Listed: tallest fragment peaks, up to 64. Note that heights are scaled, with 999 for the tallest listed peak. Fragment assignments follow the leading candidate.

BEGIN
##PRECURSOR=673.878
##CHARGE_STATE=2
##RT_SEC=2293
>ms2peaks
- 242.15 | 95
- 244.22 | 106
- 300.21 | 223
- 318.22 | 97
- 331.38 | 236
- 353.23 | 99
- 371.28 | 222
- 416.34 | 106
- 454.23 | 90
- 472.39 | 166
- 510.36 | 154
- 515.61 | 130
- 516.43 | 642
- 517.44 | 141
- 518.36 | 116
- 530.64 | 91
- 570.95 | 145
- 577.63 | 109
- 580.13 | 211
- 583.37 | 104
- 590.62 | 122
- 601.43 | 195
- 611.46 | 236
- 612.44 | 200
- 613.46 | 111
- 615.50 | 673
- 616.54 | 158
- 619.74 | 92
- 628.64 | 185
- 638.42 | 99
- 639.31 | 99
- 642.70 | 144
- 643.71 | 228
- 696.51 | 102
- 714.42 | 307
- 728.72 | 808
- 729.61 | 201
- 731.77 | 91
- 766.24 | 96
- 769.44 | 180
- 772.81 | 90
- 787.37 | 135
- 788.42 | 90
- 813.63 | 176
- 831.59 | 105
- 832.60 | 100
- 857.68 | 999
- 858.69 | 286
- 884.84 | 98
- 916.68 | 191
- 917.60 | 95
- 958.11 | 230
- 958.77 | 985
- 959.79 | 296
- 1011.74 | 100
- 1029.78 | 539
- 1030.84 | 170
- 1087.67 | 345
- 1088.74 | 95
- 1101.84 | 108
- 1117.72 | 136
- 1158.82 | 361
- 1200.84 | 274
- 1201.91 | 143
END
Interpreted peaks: b3-H2O+ = 300.21; b3+ = 318.22; y3+ = 331.38; b4-H2O+ = 371.28; b5-H2O+ = 472.39; y9++ = 515.61; y4+ = 516.43; y4+ iso1 = 517.44; y10++ = 580.13; y5+ = 615.50; y5+ iso1 = 616.54; b7-H2O+ = 714.42; y6+ = 728.72; y6+ iso1 = 729.61; b8+ = 831.59; y7+ = 857.68; y7+ iso1 = 858.69; y8+ = 958.77; y8+ iso1 = 959.79; y9-H2O+ = 1011.74; y9+ = 1029.78; y9+ iso1 = 1030.84; b10+ = 1087.67; b10+ iso1 = 1088.74; y10+ = 1158.82; b11+ = 1200.84; b11+ iso1 = 1201.91
Suggested sequence: TSEATELVK[+57.0215]AIK, medium, 75%

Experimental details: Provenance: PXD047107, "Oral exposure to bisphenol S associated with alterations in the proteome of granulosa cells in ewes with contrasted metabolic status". Taxon: Ovis aries. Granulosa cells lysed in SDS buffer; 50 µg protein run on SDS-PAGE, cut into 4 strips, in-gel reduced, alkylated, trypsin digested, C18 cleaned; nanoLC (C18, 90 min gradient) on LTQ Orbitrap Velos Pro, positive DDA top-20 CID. Conditions of this sample: strain: Ile-de-France; material: granulosa cells from preovulatory follicles; fraction: gel band 3. Enzyme used for proteolysis: trypsin. The mass spectrometer was LTQ Orbitrap Velos. The fragment scans are low resolution (about ±0.5 m/z).